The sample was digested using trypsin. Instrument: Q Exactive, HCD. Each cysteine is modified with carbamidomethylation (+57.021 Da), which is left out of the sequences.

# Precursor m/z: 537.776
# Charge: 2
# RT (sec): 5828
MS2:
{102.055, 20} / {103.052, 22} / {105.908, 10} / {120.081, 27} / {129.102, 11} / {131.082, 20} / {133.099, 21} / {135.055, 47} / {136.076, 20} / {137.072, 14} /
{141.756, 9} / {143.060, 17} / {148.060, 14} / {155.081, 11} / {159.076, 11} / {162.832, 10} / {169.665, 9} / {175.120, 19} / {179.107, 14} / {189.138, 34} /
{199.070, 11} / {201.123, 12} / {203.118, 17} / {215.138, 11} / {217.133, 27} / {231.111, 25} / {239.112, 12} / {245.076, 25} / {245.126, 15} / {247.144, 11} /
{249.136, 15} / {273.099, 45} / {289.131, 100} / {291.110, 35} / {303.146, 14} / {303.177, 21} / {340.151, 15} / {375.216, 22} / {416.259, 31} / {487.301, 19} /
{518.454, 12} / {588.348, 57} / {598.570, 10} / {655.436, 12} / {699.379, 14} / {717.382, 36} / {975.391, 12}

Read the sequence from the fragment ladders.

The precursor's neutral mass is 1073.537 Da, given m/z 537.776 and charge 2+.

The y series goes from the C-terminus, and its starting value is water plus a proton (19.018):
y1 175.120: +156.102 = R
y2 303.177: +128.057 = Q
y3 416.259: +113.082 = L/I
y4 487.301: +71.042 = A
y5 588.348: +101.047 = T
y6 717.382: +129.034 = E
End of the y ladder to MH+: 357.16 = a stretch that the mass alone does not identify

These steps get as far as <357.16>ETALQR, leaving the gaps open. Each L may be isoleucine.

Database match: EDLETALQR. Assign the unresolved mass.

357.16: EDL, 357.154 by calculation
Total: 1073.535 Da calculated, 1073.537 Da from the precursor.

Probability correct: 0.99
Peak labels:
- a1, 102.055
- y1, 175.120
- b2, 245.076
- y2, 303.177
- b3-H2O, 340.151
- y3, 416.259
- y4, 487.301
- y5, 588.348
- y6-H2O, 699.379
- y6, 717.382